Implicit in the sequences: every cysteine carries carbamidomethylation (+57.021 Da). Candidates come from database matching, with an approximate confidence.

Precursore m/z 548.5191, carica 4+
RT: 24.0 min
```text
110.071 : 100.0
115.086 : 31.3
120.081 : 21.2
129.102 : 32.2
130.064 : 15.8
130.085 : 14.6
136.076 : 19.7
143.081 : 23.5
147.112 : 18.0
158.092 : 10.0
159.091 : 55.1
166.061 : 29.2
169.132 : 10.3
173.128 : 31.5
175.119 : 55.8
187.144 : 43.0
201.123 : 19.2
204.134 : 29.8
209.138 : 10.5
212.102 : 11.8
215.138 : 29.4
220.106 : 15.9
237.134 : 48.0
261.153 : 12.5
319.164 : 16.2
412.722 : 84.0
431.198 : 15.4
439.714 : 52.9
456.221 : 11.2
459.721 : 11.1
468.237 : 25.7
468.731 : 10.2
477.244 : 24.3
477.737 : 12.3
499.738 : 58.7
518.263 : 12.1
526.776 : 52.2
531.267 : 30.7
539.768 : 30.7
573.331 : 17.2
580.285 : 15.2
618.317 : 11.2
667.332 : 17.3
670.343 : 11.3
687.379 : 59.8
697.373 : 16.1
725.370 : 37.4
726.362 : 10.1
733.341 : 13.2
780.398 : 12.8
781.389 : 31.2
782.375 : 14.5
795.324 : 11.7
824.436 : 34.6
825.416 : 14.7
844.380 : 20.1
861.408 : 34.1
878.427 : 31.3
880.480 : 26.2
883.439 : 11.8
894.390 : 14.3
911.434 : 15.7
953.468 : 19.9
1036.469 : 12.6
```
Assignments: 110.071 = imm H, 158.092 = y1-NH3, 159.091 = imm W, 175.119 = y1, 431.198 = y8-NH3++, 439.714 = y8++, 456.221 = b8++, 580.285 = y5, 667.332 = y6, 697.373 = a7, 725.370 = b7, 861.408 = y8-NH3, 878.427 = y8, 883.439 = b17++, 911.434 = b8
Candidate: TRHTASAWLMSAPNSGPHNR (fairly high)
Modifications: none | Elemental formula: C92H143N33O28S | Explained intensity: 29% | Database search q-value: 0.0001 | Neutral mass: 2190.047 Da

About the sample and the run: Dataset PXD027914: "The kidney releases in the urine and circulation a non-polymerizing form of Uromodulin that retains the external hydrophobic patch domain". The sample under study is from Homo sapiens. Sample conditions: material: urine; method: Orbitrap Exploris 480, FAIMS 3 compensation voltages, 180 min gradient. The protease used was trypsin. Fragmentation type: HCD.